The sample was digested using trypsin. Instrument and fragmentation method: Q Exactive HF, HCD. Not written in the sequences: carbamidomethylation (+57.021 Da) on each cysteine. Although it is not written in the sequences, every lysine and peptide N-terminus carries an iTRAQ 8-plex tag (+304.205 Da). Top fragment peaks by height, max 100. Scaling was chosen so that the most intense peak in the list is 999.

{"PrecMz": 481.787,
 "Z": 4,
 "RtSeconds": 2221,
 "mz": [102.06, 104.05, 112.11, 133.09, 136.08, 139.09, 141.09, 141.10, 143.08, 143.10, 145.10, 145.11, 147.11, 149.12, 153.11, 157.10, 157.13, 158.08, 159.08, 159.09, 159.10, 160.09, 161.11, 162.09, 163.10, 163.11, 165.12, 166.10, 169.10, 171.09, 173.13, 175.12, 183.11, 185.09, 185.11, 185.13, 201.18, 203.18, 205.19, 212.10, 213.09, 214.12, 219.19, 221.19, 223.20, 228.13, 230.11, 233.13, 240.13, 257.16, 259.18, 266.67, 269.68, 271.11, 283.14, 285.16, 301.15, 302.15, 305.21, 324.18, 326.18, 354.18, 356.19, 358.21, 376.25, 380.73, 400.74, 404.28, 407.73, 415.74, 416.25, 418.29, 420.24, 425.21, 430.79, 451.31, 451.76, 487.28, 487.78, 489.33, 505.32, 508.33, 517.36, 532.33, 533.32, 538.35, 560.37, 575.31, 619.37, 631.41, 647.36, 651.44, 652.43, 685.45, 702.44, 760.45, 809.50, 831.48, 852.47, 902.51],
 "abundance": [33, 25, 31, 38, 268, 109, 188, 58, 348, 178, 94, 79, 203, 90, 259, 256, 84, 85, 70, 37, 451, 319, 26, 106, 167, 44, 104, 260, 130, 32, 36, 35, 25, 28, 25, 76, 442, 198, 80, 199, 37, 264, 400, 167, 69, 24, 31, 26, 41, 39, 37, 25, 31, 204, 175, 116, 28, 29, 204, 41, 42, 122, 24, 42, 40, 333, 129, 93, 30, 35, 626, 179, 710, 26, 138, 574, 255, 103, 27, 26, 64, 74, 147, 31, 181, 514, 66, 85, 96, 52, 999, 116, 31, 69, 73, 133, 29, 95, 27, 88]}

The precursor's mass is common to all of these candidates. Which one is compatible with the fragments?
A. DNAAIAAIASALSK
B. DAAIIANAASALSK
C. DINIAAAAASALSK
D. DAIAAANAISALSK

Candidate C.

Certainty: 99%
Marked peaks: internal AAS-H2O at 212.10, internal AAA at 214.12, internal AAS at 230.11, y2^2 at 269.68, internal AAAA at 285.16, internal AAAS at 301.15, cleaved tag at 305.21, b1 at 420.24, y1 at 451.31, a2 at 505.32, b2 at 533.32, y2 at 538.35, a3 at 619.37, b3 at 647.36, y3 at 651.44, b4 at 760.45, y5 at 809.50, b5 at 831.48, b6 at 902.51